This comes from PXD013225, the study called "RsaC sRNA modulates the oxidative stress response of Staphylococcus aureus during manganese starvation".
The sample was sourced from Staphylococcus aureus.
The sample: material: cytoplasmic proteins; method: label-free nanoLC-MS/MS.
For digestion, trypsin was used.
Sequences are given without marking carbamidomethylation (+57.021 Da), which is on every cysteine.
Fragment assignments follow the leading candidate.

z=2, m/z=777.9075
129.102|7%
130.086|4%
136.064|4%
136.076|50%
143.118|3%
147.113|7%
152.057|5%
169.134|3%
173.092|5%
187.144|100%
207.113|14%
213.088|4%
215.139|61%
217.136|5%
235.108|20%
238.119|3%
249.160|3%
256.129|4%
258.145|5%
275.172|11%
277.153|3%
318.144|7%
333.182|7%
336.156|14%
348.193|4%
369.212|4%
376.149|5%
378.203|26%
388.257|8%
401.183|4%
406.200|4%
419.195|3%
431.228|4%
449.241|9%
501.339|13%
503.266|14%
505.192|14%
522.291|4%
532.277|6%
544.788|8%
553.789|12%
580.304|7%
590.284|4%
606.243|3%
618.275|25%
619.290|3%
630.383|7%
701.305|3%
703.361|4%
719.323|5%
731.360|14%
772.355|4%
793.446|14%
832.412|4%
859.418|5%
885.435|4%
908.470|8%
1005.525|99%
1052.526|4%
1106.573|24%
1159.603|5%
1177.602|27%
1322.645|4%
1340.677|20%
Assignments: 147.113: y(1) +K, 275.172: y(2) +Q, 388.257: y(3) +I, 501.339: y(4) +L, 630.383: y(5) +E, 793.446: y(6) +Y, 908.470: y(7) +D, 1005.525: y(8) +P, 503.266: y(8)²⁺, 1106.573: y(9) +T, 553.789: y(9)²⁺, 1177.602: y(10) +A, 1340.677: y(11) +Y, 215.139: b(2) +TL, 378.203: b(3) +Y, 449.241: b(4) +A, 129.102: y(1)-H2O, 130.086: y(1)-NH3, 258.145: y(2)-NH3, 544.788: y(9)-H2O²⁺, 1159.603: y(10)-H2O, 580.304: y(10)-H2O²⁺, 431.228: b(4)-H2O, 532.277: b(5)-H2O, 187.144: a(2), 173.092: internal AT, 207.113: internal YA-CO, 213.088: internal PD, 235.108: internal YA, 249.160: internal LY-CO, 277.153: internal LY, 318.144: internal YAT-H2O, 336.156: internal YAT, 348.193: internal LYA, 376.149: internal PDY, 406.200: internal YEL, 505.192: internal PDYE, 618.275: internal PDYEL, 731.360: internal PDYELI, 136.076: immonium Y
Peptide call: TLYATPDYELIQK
How sure: 0.99
Alternative assignments: none
Error: +1.7 ppm | Backbone bonds with an ion: 11 of 12 | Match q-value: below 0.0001 | Neutral mass: 1553.800 Da